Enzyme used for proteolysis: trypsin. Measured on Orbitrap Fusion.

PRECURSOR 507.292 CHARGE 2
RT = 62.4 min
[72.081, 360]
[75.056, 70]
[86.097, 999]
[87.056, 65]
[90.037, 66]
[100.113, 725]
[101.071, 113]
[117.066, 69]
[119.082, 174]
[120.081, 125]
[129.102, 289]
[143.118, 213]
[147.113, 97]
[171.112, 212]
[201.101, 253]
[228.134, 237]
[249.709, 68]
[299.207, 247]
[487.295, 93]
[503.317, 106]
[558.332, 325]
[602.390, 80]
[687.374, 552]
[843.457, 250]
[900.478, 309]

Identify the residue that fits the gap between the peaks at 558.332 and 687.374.
The step is 129.042; glutamate (E) has residue mass 129.043 and matches it.

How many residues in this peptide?
10 residues.

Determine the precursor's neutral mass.
Evaluating 2 × (m/z − 1.00728) gives 1012.569 Da.

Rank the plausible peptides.
LGGVEAALQR
Match probability: 99%

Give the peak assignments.
| m/z | ion |
|---|---|
| 72.081 | imm V |
| 86.097 | imm L/I |
| 101.071 | imm Q |
| 143.118 | a2 |
| 171.112 | b2 |
| 228.134 | b3 |
| 487.295 | y4 |
| 558.332 | y5 |
| 687.374 | y6 |
| 843.457 | y8 |
| 900.478 | y9 |

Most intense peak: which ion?
The m/z 86.097 peak is imm L/I, meaning the immonium ion of leucine or isoleucine.